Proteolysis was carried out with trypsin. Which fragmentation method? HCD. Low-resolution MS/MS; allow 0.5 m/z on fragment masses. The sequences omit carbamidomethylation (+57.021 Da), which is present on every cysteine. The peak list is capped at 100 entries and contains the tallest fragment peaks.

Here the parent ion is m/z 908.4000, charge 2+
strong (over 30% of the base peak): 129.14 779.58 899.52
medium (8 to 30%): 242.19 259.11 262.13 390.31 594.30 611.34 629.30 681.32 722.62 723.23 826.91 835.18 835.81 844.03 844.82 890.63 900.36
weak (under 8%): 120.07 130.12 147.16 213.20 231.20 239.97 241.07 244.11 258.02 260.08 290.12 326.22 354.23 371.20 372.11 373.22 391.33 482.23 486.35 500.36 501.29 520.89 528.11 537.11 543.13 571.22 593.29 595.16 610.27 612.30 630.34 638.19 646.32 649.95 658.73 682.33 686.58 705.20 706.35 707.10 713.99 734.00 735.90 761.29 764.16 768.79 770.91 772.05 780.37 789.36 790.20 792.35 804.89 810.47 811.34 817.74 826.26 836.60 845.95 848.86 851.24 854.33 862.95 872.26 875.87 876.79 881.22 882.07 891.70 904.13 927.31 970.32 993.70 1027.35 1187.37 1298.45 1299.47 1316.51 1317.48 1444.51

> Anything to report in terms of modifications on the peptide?
No.

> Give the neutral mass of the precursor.
Neutral mass: 1814.785 Da; formula: (m/z − 1.00728) × 2.

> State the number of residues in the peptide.
Residue count: 15.

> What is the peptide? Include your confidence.
EELKECGCESGFKDK, confident

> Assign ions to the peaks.
899.52 is precursor-H2O²⁺; 779.58 is y13²⁺; 129.14 is y1-H2O; 259.11 is b2; 262.13 is y2; 844.03 is y14²⁺; 723.23 is y12²⁺; 629.30 is b5; 594.30 is y5; 681.32 is y6; 390.31 is y3; 611.34 is b5-H2O; 372.11 is b3; 1316.51 is y11; 810.47 is y7; 231.20 is a2; 241.07 is b2-H2O; 1317.48 is y11 M+1; 789.36 is b6; 354.23 is b3-H2O; 500.36 is b4; 682.33 is y6 M+1; 244.11 is y2-H2O; 147.16 is y1; 482.23 is b4-H2O; 761.29 is a6; 658.73 is y11²⁺; 790.20 is b6 M+1; 1027.35 is y9; 595.16 is y5 M+1; 811.34 is y7 M+1; 120.07 is imm F; 1298.45 is y11-H2O; 391.33 is y3 M+1; 630.34 is b5 M+1; 501.29 is b4 M+1

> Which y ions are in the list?
y1, y2, y3, y5, y6, y7, y9, y11, y12, y13 and y14.